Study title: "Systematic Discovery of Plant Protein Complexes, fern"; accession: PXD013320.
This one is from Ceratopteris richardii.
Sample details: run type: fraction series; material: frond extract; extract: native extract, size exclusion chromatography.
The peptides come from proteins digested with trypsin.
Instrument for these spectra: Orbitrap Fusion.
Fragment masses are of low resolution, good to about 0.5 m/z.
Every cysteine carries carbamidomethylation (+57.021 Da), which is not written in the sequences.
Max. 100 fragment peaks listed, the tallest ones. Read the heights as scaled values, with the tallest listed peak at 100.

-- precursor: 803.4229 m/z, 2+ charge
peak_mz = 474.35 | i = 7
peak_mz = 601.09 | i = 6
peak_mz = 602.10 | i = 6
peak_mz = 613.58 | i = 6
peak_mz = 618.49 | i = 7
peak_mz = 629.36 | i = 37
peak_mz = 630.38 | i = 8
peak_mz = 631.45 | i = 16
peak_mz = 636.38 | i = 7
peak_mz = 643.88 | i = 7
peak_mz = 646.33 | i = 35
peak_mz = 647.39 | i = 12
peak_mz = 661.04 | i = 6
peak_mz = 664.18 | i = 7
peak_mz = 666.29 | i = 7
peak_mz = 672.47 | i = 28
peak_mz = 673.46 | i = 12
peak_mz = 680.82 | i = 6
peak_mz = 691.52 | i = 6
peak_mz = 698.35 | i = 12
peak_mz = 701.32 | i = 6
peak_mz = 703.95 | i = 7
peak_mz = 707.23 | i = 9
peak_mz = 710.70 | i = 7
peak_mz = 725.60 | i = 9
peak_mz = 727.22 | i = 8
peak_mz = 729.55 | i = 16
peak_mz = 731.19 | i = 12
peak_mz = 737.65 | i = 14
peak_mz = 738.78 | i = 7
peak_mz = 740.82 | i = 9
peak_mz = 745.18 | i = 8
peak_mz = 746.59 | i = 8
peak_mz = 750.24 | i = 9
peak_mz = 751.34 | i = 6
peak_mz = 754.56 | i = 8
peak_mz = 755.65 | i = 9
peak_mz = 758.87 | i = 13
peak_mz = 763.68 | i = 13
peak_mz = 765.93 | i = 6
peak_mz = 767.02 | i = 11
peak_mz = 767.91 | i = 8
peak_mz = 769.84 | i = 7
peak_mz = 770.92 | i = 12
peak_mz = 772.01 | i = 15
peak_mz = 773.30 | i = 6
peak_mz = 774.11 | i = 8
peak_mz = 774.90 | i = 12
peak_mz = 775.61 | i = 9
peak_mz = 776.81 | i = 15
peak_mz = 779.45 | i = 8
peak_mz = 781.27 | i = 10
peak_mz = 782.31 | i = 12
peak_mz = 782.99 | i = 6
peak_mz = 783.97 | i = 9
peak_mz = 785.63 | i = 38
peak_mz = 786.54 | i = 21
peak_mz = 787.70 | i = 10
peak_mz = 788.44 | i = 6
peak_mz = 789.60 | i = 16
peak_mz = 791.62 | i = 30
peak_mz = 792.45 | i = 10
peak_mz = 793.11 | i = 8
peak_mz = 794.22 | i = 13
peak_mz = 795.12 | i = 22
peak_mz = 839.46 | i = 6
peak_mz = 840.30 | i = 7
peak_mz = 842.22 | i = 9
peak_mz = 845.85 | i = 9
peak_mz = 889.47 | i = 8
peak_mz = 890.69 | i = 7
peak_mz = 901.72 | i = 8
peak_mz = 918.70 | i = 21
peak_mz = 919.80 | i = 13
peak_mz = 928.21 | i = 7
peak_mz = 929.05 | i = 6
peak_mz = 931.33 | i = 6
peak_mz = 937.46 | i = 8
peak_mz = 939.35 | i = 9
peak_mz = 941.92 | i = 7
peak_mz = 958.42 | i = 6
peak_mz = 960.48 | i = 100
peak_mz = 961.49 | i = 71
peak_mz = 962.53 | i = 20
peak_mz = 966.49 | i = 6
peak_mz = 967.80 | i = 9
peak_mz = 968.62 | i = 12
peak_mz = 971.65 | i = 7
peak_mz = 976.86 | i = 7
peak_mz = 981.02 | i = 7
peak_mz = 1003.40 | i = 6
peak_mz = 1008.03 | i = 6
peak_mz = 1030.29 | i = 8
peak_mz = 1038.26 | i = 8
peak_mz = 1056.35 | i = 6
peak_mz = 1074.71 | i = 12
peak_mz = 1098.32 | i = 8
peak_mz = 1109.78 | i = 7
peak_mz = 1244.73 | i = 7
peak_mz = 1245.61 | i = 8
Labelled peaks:
474.35	y4+
618.49	a6+
629.36	b6-NH3+
630.38	b6-NH3+ M+1
646.33	b6+
647.39	b6+ M+1
672.47	y12++
698.35	y6-H2O+
960.48	y8+
961.49	y8+ M+1
1244.73	y11+
Proposed peptide: VYVGNIPFEINNAR
Conf.: probable, 90%
PTMs: none
Elemental formula: C73H112N20O21
Monoisotopic mass: 1604.8311 Da
Error: +0.1 ppm
Bond coverage: 4 of 13
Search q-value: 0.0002
Protein match: RRM domain-containing protein (KP509_11G072200, A0A8T2TW32)
Species: Ceratopteris richardii
Measured neutral mass: 1604.831 Da
Order not fixed by the main ion series: V1-Y2, G4-I6, P7-I10, N11-R14